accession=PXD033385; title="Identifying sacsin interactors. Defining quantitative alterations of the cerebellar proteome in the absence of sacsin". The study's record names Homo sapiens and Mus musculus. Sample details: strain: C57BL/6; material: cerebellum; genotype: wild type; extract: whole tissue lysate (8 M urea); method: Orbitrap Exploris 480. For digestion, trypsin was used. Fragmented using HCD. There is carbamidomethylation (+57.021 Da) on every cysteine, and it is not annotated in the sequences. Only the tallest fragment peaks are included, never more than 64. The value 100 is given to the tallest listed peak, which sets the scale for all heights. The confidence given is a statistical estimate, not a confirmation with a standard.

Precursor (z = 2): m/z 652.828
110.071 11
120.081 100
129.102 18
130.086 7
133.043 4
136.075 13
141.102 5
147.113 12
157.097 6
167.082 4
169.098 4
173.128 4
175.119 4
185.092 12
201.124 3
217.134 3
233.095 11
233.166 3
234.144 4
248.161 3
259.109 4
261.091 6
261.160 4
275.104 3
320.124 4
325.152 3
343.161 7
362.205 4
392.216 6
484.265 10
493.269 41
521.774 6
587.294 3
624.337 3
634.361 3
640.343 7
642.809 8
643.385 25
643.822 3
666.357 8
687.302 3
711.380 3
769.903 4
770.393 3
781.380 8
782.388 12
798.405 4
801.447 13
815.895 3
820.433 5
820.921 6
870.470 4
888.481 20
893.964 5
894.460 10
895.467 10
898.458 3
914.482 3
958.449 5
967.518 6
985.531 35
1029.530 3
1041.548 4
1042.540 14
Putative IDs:
#1 DGFPSGTPALNTK 99%
Theoretical neutral mass: 1303.6408 Da
Bonds covered: 7 of 12
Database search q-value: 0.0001
Peak identities:
120.081: imm(F)
129.102: y1-H2O+
130.086: y1-NH3+
141.102: PA-CO internal
147.113: y1+
157.097: PS-CO internal
167.082: PS-H2O internal
169.098: PA internal
185.092: PS internal
248.161: y2+
320.124: b3+
343.161: PSGT internal
362.205: y3+
484.265: y10-H2O++
493.269: y10++
643.385: y6+
643.822: prec-H2O++
801.447: y8+
870.470: y9-H2O+
888.481: y9+
967.518: y10-H2O+
985.531: y10+